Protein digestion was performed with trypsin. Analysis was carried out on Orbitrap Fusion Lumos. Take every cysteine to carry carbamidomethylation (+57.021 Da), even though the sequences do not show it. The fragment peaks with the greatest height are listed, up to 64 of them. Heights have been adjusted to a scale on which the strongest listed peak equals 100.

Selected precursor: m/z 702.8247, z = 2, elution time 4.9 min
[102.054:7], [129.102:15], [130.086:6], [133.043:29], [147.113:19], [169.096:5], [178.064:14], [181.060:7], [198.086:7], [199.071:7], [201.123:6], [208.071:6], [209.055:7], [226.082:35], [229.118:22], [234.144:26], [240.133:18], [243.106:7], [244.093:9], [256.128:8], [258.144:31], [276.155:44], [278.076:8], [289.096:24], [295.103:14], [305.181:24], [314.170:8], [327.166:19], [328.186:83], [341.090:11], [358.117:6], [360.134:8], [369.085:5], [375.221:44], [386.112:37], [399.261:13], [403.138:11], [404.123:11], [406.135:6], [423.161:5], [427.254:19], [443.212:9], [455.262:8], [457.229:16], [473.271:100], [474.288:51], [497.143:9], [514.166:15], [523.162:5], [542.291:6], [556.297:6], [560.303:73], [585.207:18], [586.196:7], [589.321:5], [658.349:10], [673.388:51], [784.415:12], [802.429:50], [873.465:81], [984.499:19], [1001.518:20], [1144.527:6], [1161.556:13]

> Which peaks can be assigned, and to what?
147.113 = y(1), 234.144 = y(2), 305.181 = y(3), 473.271 = y(5), 560.303 = y(6), 673.388 = y(7), 802.429 = y(8), 873.465 = y(9), 1001.518 = y(10), 1161.556 = y(11), 244.093 = b(2), 404.123 = b(3), 129.102 = y(1)-H2O, 130.086 = y(1)-NH3, 455.262 = y(5)-H2O, 542.291 = y(6)-H2O, 784.415 = y(8)-H2O, 984.499 = y(10)-NH3, 1144.527 = y(11)-NH3, 226.082 = b(2)-H2O, 386.112 = b(3)-H2O, 514.166 = b(4)-H2O, 585.207 = b(5)-H2O, 586.196 = b(5)-NH3, 102.054 = a(1), 169.096 = int(PA), 201.123 = int(LS), 240.133 = int(PAA), 256.128 = int(SPA), 289.096 = int(CQ), 314.170 = int(AEL), 327.166 = int(SPAA), 360.134 = int(CQA), 403.138 = int(NCQ), 133.043 = Imm-C(cam)

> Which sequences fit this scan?
ENCQAELSPAASK
Posterior probability: 0.99
Alternative assignments: none